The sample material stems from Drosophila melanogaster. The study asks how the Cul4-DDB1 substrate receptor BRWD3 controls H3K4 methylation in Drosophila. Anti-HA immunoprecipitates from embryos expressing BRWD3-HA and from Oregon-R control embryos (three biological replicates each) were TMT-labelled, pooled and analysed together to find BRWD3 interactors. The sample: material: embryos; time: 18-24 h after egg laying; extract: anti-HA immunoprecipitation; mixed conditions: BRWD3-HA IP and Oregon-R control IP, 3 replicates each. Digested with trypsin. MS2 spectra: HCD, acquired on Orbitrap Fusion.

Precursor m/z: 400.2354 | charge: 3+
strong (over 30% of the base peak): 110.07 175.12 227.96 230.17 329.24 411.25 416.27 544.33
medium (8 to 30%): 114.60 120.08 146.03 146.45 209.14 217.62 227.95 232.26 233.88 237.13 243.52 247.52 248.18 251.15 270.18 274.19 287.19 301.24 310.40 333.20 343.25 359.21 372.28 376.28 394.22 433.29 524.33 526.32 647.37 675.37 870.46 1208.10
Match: [TMT6plex]-VSQMIHVR (very strong)
Elemental formula: C49[13C]4H92N15[15N]O13S
Calculated mass: 1197.6855 Da
Error: -0.9 ppm
Bond coverage: 7 of 7
Precursor neutral mass: 1197.684 Da
Fragment matches: 175.12 = y1 | 274.19 = y2 | 411.25 = y3 | 524.33 = y4 | 870.46 = y7 | 329.24 = b1 | 416.27 = b2 | 544.33 = b3 | 675.37 = b4 | 394.22 = y3-NH3 | 526.32 = b3-H2O | 301.24 = a1 | 647.37 = a4 | 209.14 = int. HV-CO | 237.13 = int. HV | 251.15 = int. IH | 110.07 = imm H | 230.17 = whole tag